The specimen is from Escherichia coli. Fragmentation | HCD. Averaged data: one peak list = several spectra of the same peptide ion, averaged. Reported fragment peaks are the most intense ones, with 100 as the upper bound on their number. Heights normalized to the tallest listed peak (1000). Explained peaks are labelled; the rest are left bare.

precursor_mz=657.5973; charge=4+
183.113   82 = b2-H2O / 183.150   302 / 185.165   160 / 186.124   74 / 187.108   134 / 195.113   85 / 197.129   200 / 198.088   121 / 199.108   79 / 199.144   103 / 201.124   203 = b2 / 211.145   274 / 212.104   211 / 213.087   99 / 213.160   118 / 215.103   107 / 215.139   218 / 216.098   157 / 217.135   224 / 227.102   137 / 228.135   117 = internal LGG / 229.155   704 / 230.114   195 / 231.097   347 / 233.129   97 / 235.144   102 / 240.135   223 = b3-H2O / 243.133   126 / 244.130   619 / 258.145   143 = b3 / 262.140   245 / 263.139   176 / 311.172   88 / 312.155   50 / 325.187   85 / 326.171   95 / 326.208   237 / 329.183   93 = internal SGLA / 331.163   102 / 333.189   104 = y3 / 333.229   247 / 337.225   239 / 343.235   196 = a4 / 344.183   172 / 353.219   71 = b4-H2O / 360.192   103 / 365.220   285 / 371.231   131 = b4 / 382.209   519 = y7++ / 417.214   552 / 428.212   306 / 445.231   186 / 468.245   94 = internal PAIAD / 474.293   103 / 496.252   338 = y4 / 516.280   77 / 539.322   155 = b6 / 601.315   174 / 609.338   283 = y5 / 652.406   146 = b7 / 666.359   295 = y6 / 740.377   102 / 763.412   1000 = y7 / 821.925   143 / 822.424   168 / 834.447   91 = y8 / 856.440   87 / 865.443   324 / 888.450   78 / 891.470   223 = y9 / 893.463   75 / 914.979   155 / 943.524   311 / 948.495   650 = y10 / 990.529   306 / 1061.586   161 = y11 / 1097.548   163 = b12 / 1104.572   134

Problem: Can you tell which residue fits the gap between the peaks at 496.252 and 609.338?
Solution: Gap of 113.086 observed, consistent with residue mass 113.084 for leucine or isoleucine (L/I).

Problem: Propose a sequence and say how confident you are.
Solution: VTGLPAIADDSGLAVDALGGAPGIYSAR (very high)

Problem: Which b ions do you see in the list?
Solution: b2, b3, b4, b6, b7 and b12.

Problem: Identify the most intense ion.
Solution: m/z 763.412 corresponds to y7, i.e. the last 7 residues (PGIYSAR), charge 1+.

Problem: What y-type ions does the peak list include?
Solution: y3, y4, y5, y6, y7, y8, y9, y10 and y11.